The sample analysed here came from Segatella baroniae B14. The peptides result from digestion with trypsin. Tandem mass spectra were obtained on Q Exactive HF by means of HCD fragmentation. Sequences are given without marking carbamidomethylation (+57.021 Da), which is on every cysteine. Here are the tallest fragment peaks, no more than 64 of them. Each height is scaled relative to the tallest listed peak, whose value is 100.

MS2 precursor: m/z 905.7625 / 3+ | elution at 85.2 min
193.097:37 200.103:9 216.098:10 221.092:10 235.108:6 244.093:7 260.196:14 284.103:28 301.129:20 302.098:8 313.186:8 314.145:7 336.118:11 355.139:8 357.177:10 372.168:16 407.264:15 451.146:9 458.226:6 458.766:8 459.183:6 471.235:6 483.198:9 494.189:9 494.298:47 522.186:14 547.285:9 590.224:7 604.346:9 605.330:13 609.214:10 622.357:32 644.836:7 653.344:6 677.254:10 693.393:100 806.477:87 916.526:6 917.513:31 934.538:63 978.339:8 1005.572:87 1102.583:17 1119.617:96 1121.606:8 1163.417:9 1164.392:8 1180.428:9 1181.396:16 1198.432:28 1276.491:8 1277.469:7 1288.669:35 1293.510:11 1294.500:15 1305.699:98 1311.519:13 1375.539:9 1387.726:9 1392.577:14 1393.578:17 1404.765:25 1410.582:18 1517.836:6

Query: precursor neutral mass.
That works out to 2714.266 Da: (m/z − 1.00728) × 3.

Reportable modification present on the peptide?
The answer is no.

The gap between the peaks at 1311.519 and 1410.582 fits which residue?
Taking the difference yields 99.063, in agreement with valine (V), residue mass 99.068.

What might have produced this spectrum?
1. GYDDASMNTNELVWNAQLAQSFLK (firm, 99%)

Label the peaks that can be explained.
260.196 (y2+), 407.264 (y3+), 494.298 (y4+), 622.357 (y5+), 693.393 (y6+), 806.477 (y7+), 934.538 (y8+), 1005.572 (y9+), 1119.617 (y10+), 1305.699 (y11+), 1404.765 (y12+), 1517.836 (y13+), 221.092 (b2+), 336.118 (b3+), 451.146 (b4+), 522.186 (b5+), 609.214 (b6+), 1198.432 (b11+), 1311.519 (b12+), 1410.582 (b13+), 604.346 (y5-H2O+), 605.330 (y5-NH3+), 916.526 (y8-H2O+), 917.513 (y8-NH3+), 458.766 (y8-H2O++), 1102.583 (y10-NH3+), 1288.669 (y11-NH3+), 644.836 (y11-NH3++), 1387.726 (y12-NH3+), 1180.428 (b11-H2O+), 1181.396 (b11-NH3+), 1293.510 (b12-H2O+), 1294.500 (b12-NH3+), 1392.577 (b13-H2O+), 193.097 (a2+), 494.189 (a5+), 200.103 (int AQ), 216.098 (int NT), 235.108 (int SF), 244.093 (int NE), 301.129 (int WN), 302.098 (int DDA), 313.186 (int AQL), 314.145 (int NAQ), 357.177 (int NEL), 372.168 (int WNA), 458.226 (int TNEL), 459.183 (int NTNE), 471.235 (int VWNA), 1393.578 (b13-H2O+ isotope)